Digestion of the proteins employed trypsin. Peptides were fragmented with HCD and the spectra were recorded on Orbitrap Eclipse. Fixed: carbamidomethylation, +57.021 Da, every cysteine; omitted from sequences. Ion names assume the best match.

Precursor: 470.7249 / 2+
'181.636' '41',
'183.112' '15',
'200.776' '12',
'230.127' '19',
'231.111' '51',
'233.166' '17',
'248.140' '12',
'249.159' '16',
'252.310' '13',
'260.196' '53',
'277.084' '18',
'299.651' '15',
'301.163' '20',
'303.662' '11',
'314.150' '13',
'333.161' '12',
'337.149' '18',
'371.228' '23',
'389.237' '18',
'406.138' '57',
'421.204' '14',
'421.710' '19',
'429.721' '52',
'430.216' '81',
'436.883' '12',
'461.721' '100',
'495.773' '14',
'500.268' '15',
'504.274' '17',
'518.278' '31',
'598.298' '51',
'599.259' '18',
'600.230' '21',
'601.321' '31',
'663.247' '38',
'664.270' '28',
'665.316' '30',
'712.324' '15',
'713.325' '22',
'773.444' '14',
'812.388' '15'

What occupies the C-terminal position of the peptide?
Lysine (K).

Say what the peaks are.
260.196,y2 +LK
389.237,y3 +E
518.278,y4 +E
665.316,y5 +M(+15.99)
333.161,y5++
812.388,y6 +F
371.228,y3-H2O
500.268,y4-H2O
601.321,y5-CH4SO
301.163,y5-CH4SO++
406.138,b3-NH3
663.247,b5-H2O
248.140,a2
461.721,parent-H2O++

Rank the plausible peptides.
#1 QFM(+15.99)EELK (99%)

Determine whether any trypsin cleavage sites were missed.
Missed sites: 0.

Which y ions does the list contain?
y2, y3, y4, y5 and y6.

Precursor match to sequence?
Theoretical m/z = 470.7259, thus error = -2.0 ppm.